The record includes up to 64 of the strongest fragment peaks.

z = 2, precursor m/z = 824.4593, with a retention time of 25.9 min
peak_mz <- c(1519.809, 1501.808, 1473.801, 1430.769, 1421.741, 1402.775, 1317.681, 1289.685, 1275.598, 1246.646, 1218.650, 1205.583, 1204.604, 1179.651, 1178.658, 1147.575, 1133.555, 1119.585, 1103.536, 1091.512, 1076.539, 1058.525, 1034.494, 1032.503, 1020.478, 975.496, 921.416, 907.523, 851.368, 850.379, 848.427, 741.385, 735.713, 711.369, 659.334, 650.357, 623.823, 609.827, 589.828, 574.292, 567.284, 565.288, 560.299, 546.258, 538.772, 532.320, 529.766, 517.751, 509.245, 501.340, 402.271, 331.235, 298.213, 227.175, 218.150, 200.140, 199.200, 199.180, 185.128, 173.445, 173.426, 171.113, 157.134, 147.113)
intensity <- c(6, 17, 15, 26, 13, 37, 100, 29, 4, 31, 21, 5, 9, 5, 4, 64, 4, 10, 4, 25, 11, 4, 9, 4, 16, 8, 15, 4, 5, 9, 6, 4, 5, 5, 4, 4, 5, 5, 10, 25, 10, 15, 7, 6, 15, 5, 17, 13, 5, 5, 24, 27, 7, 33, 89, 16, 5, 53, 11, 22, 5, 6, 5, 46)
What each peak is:
* 147.113 = y1
* 218.150 = y2
* 331.235 = y3
* 402.271 = y4
* 501.340 = y5
* 907.523 = y9
* 532.320 = y10^2
* 1178.658 = y11
* 589.828 = y11^2
* 1421.741 = y14
* 711.369 = y14^2
* 227.175 = b2
* 298.213 = b3
* 741.385 = b7
* 975.496 = b9
* 1076.539 = b10
* 538.772 = b10^2
* 1147.575 = b11
* 574.292 = b11^2
* 1246.646 = b12
* 623.823 = b12^2
* 1317.681 = b13
* 659.334 = b13^2
* 1430.769 = b14
* 1501.808 = b15
* 200.140 = y2-18
* 567.284 = b6-18
* 1058.525 = b10-18
* 529.766 = b10-18^2
* 565.288 = b11-18^2
* 199.180 = a2
* 1119.585 = a11
* 1218.650 = a12
* 1289.685 = a13
* 1402.775 = a14
* 1473.801 = a15
* 157.134 = int(IA-28)
* 171.113 = int(AV)
* 185.128 = int(IA)
* 1179.651 = y11+i
Candidate peptides:
* LIAGDDRYATAVAIAK [high, 99%]
Chemical formula: C73H122N20O23 | Calculated mass: 1646.8992 Da | Share of listed intensity explained: 81% | Species: Clostridioides difficile | Measured neutral mass: 1646.904 Da

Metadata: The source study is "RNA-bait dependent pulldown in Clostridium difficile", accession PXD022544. In terms of species, the sample is from Clostridioides difficile 630. The sample: strain: 630; material: cell lysate; extract: RNA-bait pull-down eluate (streptavidin beads). The proteins had been digested by trypsin. MS/MS on Orbitrap Fusion, fragmentation by HCD.